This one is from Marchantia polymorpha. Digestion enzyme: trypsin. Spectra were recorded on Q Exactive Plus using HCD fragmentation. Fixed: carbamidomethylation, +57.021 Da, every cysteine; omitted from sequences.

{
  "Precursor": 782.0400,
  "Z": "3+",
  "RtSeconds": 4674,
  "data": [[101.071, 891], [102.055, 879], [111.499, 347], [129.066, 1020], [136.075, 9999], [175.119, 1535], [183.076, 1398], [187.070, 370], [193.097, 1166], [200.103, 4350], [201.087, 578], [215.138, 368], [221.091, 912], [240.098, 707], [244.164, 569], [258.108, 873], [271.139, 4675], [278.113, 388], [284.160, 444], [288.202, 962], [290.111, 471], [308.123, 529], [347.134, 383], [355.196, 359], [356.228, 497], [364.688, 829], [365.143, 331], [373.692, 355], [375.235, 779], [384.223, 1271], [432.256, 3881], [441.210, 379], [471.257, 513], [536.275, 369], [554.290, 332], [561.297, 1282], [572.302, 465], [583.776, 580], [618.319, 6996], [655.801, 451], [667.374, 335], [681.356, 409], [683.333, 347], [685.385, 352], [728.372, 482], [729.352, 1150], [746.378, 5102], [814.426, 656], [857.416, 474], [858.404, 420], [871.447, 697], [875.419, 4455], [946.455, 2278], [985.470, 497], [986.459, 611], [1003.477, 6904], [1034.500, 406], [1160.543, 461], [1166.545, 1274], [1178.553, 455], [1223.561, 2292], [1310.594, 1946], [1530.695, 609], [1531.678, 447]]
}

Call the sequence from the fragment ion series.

The precursor ion (m/z 782.0400, charge 3+) has a neutral mass of 2343.098 Da.

y series from the C-terminal end, starting value H2O + H+ (19.018):
y1 175.119: +156.101 = R
y2 288.202: +113.083 = L/I
y3 375.235: +87.033 = S
y4 432.256: +57.021 = G
y5 561.297: +129.041 = E
y6 618.319: +57.022 = G
y7 746.378: +128.059 = Q
y8 875.419: +129.041 = E
y9 946.455: +71.036 = A
y10 1003.477: +57.022 = G
y11 1166.545: +163.068 = Y
y12 1223.561: +57.016 = G
y13 1310.594: +87.033 = S
Going from the last y ion to the whole peptide (MH+): 1033.51 = an unresolved gap

b ladder, read from the N-terminal end, beginning with a proton (1.007):
b2 200.103: +199.096 = perhaps A + Q (order unknown)
b3 271.139: +71.036 = A
b4 384.223: +113.084 = L/I
b5 471.257: +87.034 = S
b6 572.302: +101.045 = T
b7 685.385: +113.083 = L/I
b8 814.426: +129.041 = E
b9 871.447: +57.021 = G

Across the two ladders, b 871.447 to the complement of y 1310.594: 163.07 = Y

So far the sequence reads (199.096 Da)ALSTLEGYSGYGAEQGEGSLR, with masses in place of the unread parts. I and L are not distinguished.

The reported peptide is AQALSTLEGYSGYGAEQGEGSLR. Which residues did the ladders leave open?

199.096 Da is AQ, whose residues add up to 199.096.
Peptide mass: 2343.098 Da (calculated).

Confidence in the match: near certain, 99%
Explained peaks: Imm-Q (101.07), Imm-E (102.06), GA internal (129.07), Imm-Y (136.08), y1 (175.12), b2-NH3 (183.08), EG internal (187.07), GY-CO internal (193.10), b2 (200.10), AE internal (201.09), TL internal (215.14), GY internal (221.09), EQ-H2O internal (240.10), EQ internal (258.11), b3 (271.14), GYG internal (278.11), y2 (288.20), GYS-H2O internal (290.11), GYS internal (308.12), a4 (356.23), y7-H2O++ (364.69), GYSG internal (365.14), y7++ (373.69), y3 (375.24), b4 (384.22), y4 (432.26), b5 (471.26), b6-H2O (554.29), y5 (561.30), b6 (572.30), y11++ (583.78), y6 (618.32), y13++ (655.80), b7-H2O (667.37), b7 (685.39), y7-H2O (728.37), y7-NH3 (729.35), y7 (746.38), b8 (814.43), y8-H2O (857.42), b9 (871.45), y8 (875.42), y9 (946.46), y10-H2O (985.47), y10-NH3 (986.46), y10 (1003.48), y11 (1166.55), y12 (1223.56), y13 (1310.59)